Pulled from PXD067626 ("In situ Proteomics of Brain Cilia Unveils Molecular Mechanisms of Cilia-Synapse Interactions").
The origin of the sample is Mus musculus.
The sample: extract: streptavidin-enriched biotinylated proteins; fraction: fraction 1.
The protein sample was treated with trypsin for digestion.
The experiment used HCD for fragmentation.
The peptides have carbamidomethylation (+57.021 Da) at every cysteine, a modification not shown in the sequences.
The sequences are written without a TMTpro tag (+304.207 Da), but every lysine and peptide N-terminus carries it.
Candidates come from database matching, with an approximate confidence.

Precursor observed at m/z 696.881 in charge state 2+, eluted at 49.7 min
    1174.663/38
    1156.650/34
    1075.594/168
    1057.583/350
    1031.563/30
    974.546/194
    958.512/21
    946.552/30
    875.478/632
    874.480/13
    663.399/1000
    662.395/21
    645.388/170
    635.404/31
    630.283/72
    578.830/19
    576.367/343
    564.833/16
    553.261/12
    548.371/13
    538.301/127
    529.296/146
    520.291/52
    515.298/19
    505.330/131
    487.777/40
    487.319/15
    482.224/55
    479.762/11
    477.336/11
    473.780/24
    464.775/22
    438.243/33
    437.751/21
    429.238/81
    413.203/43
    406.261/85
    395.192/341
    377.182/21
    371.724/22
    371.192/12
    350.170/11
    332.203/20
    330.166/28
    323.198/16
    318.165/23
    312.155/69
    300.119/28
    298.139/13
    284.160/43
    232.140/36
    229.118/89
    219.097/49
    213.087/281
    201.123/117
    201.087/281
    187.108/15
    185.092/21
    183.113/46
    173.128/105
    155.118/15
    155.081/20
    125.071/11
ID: TVASPDVTVEA (confident, 99%)
Elemental formula: C54[13C]7H102N12[15N]2O22
Bond coverage: 8 of 10
Source protein: Bifunctional purine biosynthesis protein ATIC (Atic, Q9CWJ9)
Measured neutral mass: 1391.747 Da
Termini: one end was not made by the enzyme
Order not shown by the fragments: P5-D6, E10-A11
Assigned peaks: internal-VT-CO at 173.128; internal-VT-H2O at 183.113; internal-SP at 185.092; y2-H2O at 201.087; internal-VT at 201.123; internal-PD at 213.087; y2 at 219.097; internal-VE at 229.118; internal-SPD at 300.119; internal-PDV at 312.155; y3 at 318.165; internal-TVE at 330.166; b1 at 406.261; internal-PDVT at 413.203; a2 at 477.336; b2-H2O at 487.319; b2 at 505.330; a3 at 548.371; b3 at 576.367; a4 at 635.404; b4-H2O at 645.388; b4 at 663.399; b6 at 875.478; a7 at 946.552; b7 at 974.546; b8-H2O at 1057.583; b8 at 1075.594; b9-H2O at 1156.650; b9 at 1174.663